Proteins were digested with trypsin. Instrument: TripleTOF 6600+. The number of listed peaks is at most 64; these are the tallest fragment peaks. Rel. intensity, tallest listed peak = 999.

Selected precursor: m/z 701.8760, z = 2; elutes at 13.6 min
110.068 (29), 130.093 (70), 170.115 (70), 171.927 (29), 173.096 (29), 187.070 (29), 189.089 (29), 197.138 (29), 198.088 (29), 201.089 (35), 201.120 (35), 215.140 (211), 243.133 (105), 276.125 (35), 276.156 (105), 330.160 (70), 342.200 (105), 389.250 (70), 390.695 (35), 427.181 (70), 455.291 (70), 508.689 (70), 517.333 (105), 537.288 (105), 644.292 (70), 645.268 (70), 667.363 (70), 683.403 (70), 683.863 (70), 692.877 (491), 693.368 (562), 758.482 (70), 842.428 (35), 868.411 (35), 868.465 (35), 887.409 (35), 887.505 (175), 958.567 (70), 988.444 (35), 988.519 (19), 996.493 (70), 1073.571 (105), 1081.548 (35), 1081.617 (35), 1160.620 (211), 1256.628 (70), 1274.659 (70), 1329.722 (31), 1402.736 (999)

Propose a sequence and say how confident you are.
{"ELSDAEQLKLEK": 0.99}

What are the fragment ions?
187.070 is int DA, 201.120 is int LS, 215.140 is a2, 243.133 is b2, 276.156 is y2, 330.160 is b3, 427.181 is b4-H2O, 517.333 is y4, 537.288 is y9 2+, 645.268 is b6, 692.877 is prec-H2O 2+, 693.368 is prec-NH3 2+, 758.482 is y6, 868.411 is b8-H2O, 887.505 is y7, 958.567 is y8, 996.493 is b9-H2O, 1073.571 is y9, 1160.620 is y10, 1256.628 is b11, 1402.736 is prec

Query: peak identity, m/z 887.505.
Identity of m/z 887.505: y7 - the last 7 residues (EQLKLEK), charge 1+.

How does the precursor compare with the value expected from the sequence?
Compared with the calculated m/z (701.8748), the error amounts to +1.7 ppm.

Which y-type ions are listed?
y2, y4, y6, y7, y8, y9 and y10.

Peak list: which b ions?
b2, b3, b6 and b11.